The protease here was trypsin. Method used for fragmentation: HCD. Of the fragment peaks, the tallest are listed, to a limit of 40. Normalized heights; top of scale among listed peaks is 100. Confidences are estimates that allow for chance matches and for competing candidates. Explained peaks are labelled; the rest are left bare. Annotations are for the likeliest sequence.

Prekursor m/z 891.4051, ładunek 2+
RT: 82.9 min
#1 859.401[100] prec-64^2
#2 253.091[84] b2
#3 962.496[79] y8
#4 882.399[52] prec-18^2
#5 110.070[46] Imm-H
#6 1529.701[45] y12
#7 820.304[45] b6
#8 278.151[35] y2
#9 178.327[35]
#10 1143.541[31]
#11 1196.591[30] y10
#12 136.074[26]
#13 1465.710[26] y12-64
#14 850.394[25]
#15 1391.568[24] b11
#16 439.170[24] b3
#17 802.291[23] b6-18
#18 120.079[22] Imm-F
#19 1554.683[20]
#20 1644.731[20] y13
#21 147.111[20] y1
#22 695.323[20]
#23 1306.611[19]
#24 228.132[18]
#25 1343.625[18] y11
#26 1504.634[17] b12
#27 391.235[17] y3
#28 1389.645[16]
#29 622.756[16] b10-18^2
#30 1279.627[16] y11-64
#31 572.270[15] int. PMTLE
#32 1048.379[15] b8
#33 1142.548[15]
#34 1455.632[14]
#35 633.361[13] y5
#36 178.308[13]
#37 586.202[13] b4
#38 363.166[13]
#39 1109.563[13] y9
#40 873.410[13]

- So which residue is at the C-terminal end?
  Lysine, K.

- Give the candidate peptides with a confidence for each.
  {"HDWM[Oxidation]SFPMTLELMK": "99%"}

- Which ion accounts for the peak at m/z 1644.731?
  The ion y13 gives the peak at m/z 1644.731; it corresponds to the last 13 residues (DWMSFPMTLELMK), charge 1+.

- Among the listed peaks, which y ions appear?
  y1, y2, y3, y5, y8, y9, y10, y11, y12 and y13.